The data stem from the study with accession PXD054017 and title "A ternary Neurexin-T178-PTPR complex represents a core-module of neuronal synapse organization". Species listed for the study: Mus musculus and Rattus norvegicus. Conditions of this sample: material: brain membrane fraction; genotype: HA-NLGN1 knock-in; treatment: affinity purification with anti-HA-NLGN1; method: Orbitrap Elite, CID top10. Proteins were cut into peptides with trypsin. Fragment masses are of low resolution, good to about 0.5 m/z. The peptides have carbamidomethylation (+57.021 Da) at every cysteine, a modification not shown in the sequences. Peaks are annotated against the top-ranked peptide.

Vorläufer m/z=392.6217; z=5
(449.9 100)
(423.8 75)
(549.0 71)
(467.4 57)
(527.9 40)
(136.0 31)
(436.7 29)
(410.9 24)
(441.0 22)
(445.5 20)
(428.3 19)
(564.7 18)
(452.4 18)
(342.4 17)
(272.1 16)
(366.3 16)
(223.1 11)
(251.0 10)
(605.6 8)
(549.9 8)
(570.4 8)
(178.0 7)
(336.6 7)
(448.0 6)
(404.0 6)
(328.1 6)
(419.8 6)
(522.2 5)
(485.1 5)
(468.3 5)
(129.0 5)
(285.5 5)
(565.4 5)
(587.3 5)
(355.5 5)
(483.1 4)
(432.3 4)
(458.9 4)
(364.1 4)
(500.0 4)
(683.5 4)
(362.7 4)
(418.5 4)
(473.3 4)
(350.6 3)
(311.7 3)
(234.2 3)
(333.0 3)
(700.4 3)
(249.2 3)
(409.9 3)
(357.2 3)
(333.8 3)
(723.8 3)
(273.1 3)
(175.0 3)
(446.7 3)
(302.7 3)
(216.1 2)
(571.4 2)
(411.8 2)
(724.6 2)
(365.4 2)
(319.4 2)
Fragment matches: [(175.0, "y1"), (272.1, "y2"), (683.5, "y6"), (342.4, "y6^2"), (410.9, "y7^2"), (467.4, "y8^2"), (549.0, "y9^2"), (366.3, "y9^3"), (605.6, "y10^2"), (527.9, "y13^3"), (251.0, "b2"), (223.1, "a2"), (570.4, "y5 or b9^2"), (136.0, "immonium Y")]
Leading candidate: YSQKDQLYLHIGLKPR (firm)
Mods: none | Formula: C90H143N25O24 | Calculated mass: 1958.0738 Da | Precursor error: -0.8 ppm | Intensity explained: 40% | Cleavages seen: 9 of 15 | Residues the ladder does not order: Y1-S2, K4-Q6, I11-K14